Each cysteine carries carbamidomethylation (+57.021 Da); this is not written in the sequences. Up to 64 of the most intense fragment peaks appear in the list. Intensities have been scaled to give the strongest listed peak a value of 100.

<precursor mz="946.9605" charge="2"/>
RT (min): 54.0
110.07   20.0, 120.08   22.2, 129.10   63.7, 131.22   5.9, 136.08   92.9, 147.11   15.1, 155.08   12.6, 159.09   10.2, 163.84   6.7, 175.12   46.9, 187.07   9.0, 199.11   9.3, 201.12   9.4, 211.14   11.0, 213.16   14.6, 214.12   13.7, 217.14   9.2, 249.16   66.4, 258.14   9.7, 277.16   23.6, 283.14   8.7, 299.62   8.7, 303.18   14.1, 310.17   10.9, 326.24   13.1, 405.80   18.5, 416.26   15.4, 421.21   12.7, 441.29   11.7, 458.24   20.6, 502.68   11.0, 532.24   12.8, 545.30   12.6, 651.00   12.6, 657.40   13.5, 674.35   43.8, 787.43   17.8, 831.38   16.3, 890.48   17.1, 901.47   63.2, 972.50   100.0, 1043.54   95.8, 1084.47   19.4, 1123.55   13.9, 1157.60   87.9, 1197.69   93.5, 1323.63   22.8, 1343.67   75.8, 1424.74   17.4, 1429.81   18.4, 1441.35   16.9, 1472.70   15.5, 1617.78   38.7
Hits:
* YLGSEWNAANLEELQR (0.99)
PTMs: none
Theoretical neutral mass: 1891.9064 Da
Precursor error: +0.0 ppm
Matched intensity: 57%
Bond coverage: 13 of 15
Order not shown by the fragments: Y1-L2, G3-S4
Ions assigned: y1 (175.12); y2 (303.18); y3 (416.26); y4 (545.30); y5 (674.35); y6 (787.43); y7 (901.47); y8 (972.50); y9 (1043.54); y10 (1157.60); y11 (1343.67); y12 (1472.70); b2 (277.16); b4 (421.21); b5-H2O (532.24); a2 (249.16); internal-LGS (258.14); imm Y (136.08); imm W (159.09)

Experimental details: The biological source of the sample is Homo sapiens. Fragmentation mode: HCD.